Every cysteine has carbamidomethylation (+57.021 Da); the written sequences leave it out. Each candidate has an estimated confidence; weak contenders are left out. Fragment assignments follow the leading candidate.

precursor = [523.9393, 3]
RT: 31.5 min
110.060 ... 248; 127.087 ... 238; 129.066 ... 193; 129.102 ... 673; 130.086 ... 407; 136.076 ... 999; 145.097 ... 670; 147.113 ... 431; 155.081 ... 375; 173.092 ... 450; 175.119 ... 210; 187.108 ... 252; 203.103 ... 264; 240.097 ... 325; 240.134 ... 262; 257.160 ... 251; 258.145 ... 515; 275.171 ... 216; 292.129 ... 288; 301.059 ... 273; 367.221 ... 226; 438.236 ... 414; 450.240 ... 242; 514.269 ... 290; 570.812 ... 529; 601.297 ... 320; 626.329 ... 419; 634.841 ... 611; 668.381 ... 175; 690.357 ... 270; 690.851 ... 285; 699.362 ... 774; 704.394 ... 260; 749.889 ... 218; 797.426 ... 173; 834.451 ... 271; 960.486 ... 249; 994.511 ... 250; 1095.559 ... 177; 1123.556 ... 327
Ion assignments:
| m/z | ion |
|---|---|
| 147.113 | y(1) |
| 275.171 | y(2) |
| 438.236 | y(3) |
| 601.297 | y(4) |
| 450.240 | y(7)^2+ |
| 514.269 | y(8)^2+ |
| 570.812 | y(9)^2+ |
| 634.841 | y(10)^2+ |
| 699.362 | y(11)^2+ |
| 749.889 | y(12)^2+ |
| 173.092 | b(2) |
| 129.102 | y(1)-H2O |
| 130.086 | y(1)-NH3 |
| 257.160 | y(2)-H2O |
| 258.145 | y(2)-NH3 |
| 626.329 | y(10)-NH3^2+ |
| 690.357 | y(11)-H2O^2+ |
| 690.851 | y(11)-NH3^2+ |
| 155.081 | b(2)-H2O |
| 145.097 | a(2) |
| 292.129 | int YQ |
| 136.076 | Imm-Y |
Interpretation: ATEQLQRAAYYQK
Posterior probability: 0.99
Modified residues: none
Matched intensity: 69%
Measured neutral mass: 1568.796 Da
Residues whose order the peaks leave open: R7-A9

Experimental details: Species sampled: Homo sapiens. Proteins were cut into peptides with trypsin. The fragmentation method was HCD.